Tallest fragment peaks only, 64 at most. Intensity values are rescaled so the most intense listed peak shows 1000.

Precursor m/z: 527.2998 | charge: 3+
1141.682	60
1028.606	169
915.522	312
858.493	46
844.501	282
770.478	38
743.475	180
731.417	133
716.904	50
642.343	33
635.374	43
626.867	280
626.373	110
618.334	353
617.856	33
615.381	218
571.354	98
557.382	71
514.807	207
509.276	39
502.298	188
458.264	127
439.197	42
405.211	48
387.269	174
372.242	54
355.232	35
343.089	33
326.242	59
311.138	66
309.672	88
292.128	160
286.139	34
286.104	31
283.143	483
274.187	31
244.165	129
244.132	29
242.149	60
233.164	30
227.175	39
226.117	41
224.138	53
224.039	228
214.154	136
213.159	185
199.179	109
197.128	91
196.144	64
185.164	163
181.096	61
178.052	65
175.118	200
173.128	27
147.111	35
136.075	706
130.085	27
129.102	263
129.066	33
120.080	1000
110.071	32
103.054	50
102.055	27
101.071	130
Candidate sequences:
  FYQLLGDKLDIVR: 0.99
Mods: none; Calculated monoisotopic mass: 1578.8770 Da; Precursor error: +0.4 ppm; Share of listed intensity explained: 71%; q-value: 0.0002; Order not shown by the fragments: none
Peak annotations:
1141.682	60 (y10)
1028.606	169 (y9)
915.522	312 (y8)
858.493	46 (y7)
844.501	282 (n/a)
770.478	38 (n/a)
743.475	180 (y6)
731.417	133 (n/a)
716.904	50 (y12^2)
642.343	33 (n/a)
635.374	43 (y11^2)
626.867	280 (y11-NH3^2)
626.373	110 (y11-H2O^2)
618.334	353 (n/a)
617.856	33 (n/a)
615.381	218 (y5)
571.354	98 (y10^2)
557.382	71 (n/a)
514.807	207 (y9^2)
509.276	39 (n/a)
502.298	188 (y4)
458.264	127 (y8^2)
439.197	42 (b3)
405.211	48 (int(YQL))
387.269	174 (y3)
372.242	54 (y6^2)
355.232	35 (int(QLL))
343.089	33 (n/a)
326.242	59 (n/a)
311.138	66 (b2)
309.672	88 (n/a)
292.128	160 (int(YQ))
286.139	34 (int(LGD))
286.104	31 (n/a)
283.143	483 (a2)
274.187	31 (y2)
244.165	129 (n/a)
244.132	29 (n/a)
242.149	60 (int(QL))
233.164	30 (n/a)
227.175	39 (int(LL))
226.117	41 (n/a)
224.138	53 (n/a)
224.039	228 (n/a)
214.154	136 (int(QL-CO))
213.159	185 (int(IV))
199.179	109 (int(LL-CO))
197.128	91 (n/a)
196.144	64 (n/a)
185.164	163 (int(IV-CO))
181.096	61 (n/a)
178.052	65 (n/a)
175.118	200 (y1)
173.128	27 (n/a)
147.111	35 (n/a)
136.075	706 (imm. Y)
130.085	27 (n/a)
129.102	263 (n/a)
129.066	33 (n/a)
120.080	1000 (imm. F)
110.071	32 (n/a)
103.054	50 (n/a)
102.055	27 (n/a)
101.071	130 (imm. Q)

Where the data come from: Proteolysis was carried out with trypsin. Note that the instrument was Q Exactive HF.